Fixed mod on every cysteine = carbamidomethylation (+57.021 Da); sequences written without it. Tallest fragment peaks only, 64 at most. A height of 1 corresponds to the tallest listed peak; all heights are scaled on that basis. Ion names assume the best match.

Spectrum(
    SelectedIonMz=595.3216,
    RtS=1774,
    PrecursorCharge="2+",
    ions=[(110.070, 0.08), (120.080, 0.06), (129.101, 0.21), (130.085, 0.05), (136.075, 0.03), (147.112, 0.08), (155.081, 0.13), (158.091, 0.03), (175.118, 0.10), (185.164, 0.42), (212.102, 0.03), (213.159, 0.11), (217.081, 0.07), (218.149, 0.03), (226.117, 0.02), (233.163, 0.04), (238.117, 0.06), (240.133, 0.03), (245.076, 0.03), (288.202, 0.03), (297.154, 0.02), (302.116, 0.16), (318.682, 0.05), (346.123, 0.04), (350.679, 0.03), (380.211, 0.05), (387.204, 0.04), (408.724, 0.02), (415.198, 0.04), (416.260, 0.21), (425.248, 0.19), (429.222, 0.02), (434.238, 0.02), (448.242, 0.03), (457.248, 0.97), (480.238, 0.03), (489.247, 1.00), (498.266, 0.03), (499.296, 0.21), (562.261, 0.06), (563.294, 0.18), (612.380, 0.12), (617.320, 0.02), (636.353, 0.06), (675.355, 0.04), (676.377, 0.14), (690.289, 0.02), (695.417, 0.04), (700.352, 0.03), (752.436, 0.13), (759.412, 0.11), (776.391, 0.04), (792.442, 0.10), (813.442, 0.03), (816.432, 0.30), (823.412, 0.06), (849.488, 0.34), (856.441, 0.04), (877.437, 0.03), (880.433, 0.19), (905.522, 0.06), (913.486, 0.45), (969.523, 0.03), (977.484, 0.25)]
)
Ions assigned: 175.118 is y1 +R, 288.202 is y2 +L, 416.260 is y4 +GA, 563.294 is y5 +M[Oxidation], 676.377 is y6 +I, 823.412 is y7 +M[Oxidation], 880.433 is y8 +G, 977.484 is y9 +P, 489.247 is y9(2+), 213.159 is b2 +IV, 158.091 is y1-NH3, 499.296 is y5-CH4SO, 612.380 is y6-CH4SO, 759.412 is y7-CH4SO, 816.432 is y8-CH4SO, 913.486 is y9-CH4SO, 457.248 is y9-CH4SO(2+), 185.164 is a2, 302.116 is int PGM[Oxidation], 415.198 is int PGM[Oxidation]I
Candidate: IVPGM[Oxidation]IM[Oxidation]GALR
Match confidence: 0.99
Formula: C51H92N14O14S2
Matched intensity: 66%
Bonds covered: 8 of 10
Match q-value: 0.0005
Taxon: Flavobacterium johnsoniae
Residues whose order the peaks leave open: I1-V2, G8-A9

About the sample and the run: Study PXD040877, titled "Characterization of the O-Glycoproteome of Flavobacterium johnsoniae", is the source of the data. Sample: Flavobacterium johnsoniae UW101. Conditions of this sample: strain: UW101; material: soluble fraction; extract: SDS-PAGE gel bands, trypsin digest. Proteolysis was carried out with trypsin. What were the spectra measured on? Orbitrap Fusion Lumos.